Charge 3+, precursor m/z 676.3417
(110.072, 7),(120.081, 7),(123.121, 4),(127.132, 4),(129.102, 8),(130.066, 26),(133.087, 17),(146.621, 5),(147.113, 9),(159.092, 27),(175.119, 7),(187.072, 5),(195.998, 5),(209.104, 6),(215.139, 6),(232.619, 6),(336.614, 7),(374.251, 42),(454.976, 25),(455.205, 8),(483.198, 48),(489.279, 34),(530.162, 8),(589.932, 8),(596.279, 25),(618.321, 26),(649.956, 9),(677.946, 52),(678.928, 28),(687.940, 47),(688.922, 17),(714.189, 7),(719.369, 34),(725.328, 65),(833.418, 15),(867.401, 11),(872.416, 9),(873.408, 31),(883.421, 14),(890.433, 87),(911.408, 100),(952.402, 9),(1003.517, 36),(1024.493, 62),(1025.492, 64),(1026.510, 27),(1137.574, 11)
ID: [Gln->pyro-Glu]-QYAHLEWLLGNTEDARK 99%
Molecular formula: C91H135N25O28; Monoisotopic mass: 2025.9908 Da; Precursor mass error: +6.1 ppm; Explained intensity: 68%; Protein match: Nuclear exosome regulator NRDE2 (NRDE2, Q9H7Z3); Organism: Homo sapiens; Observed mass: 2026.003 Da; Residues whose order the peaks leave open: Q1-H4, A15-R16
Annotation:
imm. H: 110.072
y1-H2O: 129.102
y1: 147.113
imm. W: 159.092
internal-DA: 187.072
internal-AH: 209.104
y3: 374.251
a4: 455.205
b4: 483.198
y4: 489.279
b5: 596.279
y5: 618.321
y6: 719.369
b6: 725.328
y7: 833.418
y8-H2O: 872.416
y8-NH3: 873.408
y8: 890.433
b7: 911.408
y9: 1003.517
b8: 1024.493
b8 isotope: 1025.492
b9: 1137.574

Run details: The sample originates from Homo sapiens. Sample details: strain: HEK293T; material: cells; method: Q Exactive, data-dependent MS/MS. Digest: trypsin. Ions fragmented via HCD.